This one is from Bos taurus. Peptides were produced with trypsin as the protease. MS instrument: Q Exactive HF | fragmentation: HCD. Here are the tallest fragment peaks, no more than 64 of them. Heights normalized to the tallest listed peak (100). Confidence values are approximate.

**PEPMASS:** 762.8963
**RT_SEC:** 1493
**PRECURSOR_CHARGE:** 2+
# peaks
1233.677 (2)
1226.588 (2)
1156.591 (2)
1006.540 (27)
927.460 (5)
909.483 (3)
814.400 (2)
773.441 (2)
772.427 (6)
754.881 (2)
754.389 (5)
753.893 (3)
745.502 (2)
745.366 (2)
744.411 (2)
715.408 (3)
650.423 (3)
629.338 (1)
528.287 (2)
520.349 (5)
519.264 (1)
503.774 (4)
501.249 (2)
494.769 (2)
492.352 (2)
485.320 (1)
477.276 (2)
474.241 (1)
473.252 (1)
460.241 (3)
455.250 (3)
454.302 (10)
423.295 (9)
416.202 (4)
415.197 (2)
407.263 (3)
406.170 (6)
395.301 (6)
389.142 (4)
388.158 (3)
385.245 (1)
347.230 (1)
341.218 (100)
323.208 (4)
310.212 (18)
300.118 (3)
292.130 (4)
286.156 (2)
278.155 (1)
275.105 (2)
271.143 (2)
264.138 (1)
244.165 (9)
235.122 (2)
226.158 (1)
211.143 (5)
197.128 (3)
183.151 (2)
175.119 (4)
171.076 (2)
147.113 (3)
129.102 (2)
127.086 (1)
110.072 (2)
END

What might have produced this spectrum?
{"QYNIPHGPVVGSTR": "99%"}

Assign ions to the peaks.
* 1006.54 = y10
* 406.17 = b3
* 772.43 = y8
* 754.39 = prec-NH3 2+
* 175.12 = y1
* 292.13 = b2
* 389.14 = b3-NH3
* 503.77 = y10 2+
* 753.89 = prec-H2O 2+
* 909.48 = y9
* 715.41 = y7
* 388.16 = b3-H2O
* 455.25 = y9 2+
* 494.77 = y10-H2O 2+
* 1233.68 = y12
* 275.11 = b2-NH3
* 110.07 = imm(H)
* 501.25 = b4-H2O
* 264.14 = a2
* 519.26 = b4

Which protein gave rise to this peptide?
EMD protein (EMD, Q3SX08), residues 18 to 31.

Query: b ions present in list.
b2, b3 and b4.

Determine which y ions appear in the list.
y1, y7, y8, y9, y10 and y12.

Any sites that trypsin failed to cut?
No.